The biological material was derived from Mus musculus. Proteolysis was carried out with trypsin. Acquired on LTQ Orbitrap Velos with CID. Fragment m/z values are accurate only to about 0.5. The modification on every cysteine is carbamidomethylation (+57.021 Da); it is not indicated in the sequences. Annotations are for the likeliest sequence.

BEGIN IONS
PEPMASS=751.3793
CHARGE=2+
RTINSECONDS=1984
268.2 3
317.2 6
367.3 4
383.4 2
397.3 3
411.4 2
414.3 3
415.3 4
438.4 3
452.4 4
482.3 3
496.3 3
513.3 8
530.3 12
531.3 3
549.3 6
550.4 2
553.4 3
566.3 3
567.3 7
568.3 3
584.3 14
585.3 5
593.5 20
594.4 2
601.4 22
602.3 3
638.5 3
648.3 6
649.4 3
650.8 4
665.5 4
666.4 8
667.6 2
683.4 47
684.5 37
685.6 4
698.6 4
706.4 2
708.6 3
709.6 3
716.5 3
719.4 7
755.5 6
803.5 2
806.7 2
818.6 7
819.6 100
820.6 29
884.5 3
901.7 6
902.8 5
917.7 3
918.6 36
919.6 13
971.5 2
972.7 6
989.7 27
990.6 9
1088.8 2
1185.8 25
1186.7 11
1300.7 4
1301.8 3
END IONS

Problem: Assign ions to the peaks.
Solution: 268.2 y_2 +LK(+8.01), 415.3 y_3 +M(+15.99), 530.3 y_4 +D, 601.4 y_5 +A, 819.6 y_7 +AF, 918.6 y_8 +V, 989.7 y_9 +A, 1088.8 y_10 +V, 1185.8 y_11 +P, 593.5 y_11^2+, 1300.7 y_12 +D, 317.2 b_3 +SND, 414.3 b_4 +P, 513.3 b_5 +V, 584.3 b_6 +A, 683.4 b_7 +V, 496.3 b_5-NH3, 566.3 b_6-H2O, 567.3 b_6-NH3, 665.5 b_7-H2O, 666.4 b_7-NH3, 884.5 b_9-NH3, 531.3 y_4 isotope, 568.3 b_6-NH3 isotope, 585.3 b_6 isotope, 602.3 y_5 isotope, 667.6 b_7-NH3 isotope, 820.6 y_7 isotope, 919.6 y_8 isotope, 990.6 y_9 isotope, 1186.7 y_11 isotope, 1301.8 y_12 isotope

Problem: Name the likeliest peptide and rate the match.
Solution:
1. SNDPVAVAFADM(+15.99)LK(+8.01) [99%]